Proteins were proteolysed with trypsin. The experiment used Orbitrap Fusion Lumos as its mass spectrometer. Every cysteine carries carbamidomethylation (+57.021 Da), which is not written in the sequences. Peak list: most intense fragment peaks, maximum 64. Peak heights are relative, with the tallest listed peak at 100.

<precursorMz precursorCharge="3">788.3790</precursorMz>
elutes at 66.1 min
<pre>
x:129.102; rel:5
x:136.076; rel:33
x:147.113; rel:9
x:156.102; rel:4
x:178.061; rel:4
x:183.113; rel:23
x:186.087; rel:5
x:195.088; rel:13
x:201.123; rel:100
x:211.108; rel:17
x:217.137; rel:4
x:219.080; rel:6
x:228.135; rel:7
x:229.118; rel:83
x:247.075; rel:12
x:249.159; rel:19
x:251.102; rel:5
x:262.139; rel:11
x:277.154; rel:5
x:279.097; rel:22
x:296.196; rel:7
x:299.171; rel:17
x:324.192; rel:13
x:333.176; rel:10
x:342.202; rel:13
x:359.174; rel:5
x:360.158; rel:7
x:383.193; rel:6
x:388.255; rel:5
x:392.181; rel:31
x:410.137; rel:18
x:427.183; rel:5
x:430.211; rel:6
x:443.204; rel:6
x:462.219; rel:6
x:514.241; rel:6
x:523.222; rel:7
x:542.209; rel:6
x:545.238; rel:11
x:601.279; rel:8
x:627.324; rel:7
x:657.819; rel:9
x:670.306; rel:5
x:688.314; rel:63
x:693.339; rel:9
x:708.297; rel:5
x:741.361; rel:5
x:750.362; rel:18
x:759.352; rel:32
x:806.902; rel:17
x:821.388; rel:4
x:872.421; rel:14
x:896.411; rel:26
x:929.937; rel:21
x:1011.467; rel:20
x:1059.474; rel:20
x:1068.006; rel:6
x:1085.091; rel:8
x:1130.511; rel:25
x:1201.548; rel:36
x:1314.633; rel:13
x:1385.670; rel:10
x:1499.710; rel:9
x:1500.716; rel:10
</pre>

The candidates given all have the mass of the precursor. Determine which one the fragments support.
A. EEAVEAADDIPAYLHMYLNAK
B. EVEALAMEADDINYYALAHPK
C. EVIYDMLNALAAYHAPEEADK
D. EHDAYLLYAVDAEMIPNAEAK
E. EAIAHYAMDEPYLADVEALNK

C fits best. How many b and y ions does each candidate match? 1 for A, 4 for B, 24 for C, 1 for D and 1 for E.

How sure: confident
Assignments: {"y1": 147.113, "y2": 262.139, "y3": 333.176, "y4": 462.219, "y6": 688.314, "y7": 759.352, "y8": 896.411, "y9": 1059.474, "y10": 1130.511, "y11": 1201.548, "y11++": 601.279, "y12": 1314.633, "y12++": 657.819, "y13": 1385.670, "y13++": 693.339, "y14": 1499.710, "y14++": 750.362, "y15++": 806.902, "y16++": 872.421, "y17++": 929.937, "y18++": 1011.467, "y19++": 1068.006, "b2": 229.118, "b3": 342.202, "y1-H2O": 129.102, "y6-H2O": 670.306, "y14-H2O++": 741.361, "b2-H2O": 211.108, "b3-H2O": 324.192, "a2": 201.123, "internal NA": 186.087, "internal DM-CO": 219.080, "internal LN": 228.135, "internal DM": 247.075, "internal IY-CO": 249.159, "internal YD-CO": 251.102, "internal IY": 277.154, "internal YD": 279.097, "internal LNA": 299.171, "internal MLN": 359.174, "internal DML": 360.158, "internal IYD": 392.181, "internal YDM": 410.137, "internal APEE": 427.183, "internal MLNA": 430.211, "internal AAYH": 443.204, "internal IYDM": 523.222, "internal PEEAD": 542.209, "imm(Y)": 136.076, "y14 13C": 1500.716}